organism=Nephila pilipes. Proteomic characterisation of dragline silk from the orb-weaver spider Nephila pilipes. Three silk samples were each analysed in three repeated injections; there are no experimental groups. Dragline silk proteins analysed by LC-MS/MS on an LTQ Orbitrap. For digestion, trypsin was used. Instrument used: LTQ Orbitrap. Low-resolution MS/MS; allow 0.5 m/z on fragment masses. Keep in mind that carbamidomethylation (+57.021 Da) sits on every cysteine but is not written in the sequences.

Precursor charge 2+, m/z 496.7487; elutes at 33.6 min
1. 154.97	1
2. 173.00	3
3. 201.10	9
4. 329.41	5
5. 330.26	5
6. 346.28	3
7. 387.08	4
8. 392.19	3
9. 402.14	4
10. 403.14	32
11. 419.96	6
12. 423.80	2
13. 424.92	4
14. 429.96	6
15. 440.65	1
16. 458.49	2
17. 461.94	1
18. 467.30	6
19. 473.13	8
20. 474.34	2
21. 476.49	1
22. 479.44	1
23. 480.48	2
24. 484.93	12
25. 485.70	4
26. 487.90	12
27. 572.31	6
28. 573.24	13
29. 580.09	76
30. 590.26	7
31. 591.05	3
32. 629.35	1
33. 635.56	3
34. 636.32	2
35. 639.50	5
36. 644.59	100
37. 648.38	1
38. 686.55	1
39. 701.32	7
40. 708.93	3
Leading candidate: SGFGAAVGGNR 0.99
PTMs: none
Molecular formula: C41H65N15O14
Theoretical neutral mass: 991.4835 Da
Precursor error: -0.7 ppm
Backbone bonds with an ion: 4 of 10
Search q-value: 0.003
Observed mass: 991.483 Da
Specificity: one end was not made by the enzyme
Order taken from the database: S1-F3, G4-A5, A6-V7, G9-R11
Interpreted peaks: 346.28 [y3] | 403.14 [y4] | 573.24 [y6] | 701.32 [y8] | 590.26 [b7] | 402.14 [b5-H2O] | 473.13 [b6-H2O] | 572.31 [b7-H2O] | 392.19 [a5] | 487.90 [parent-H2O^2+]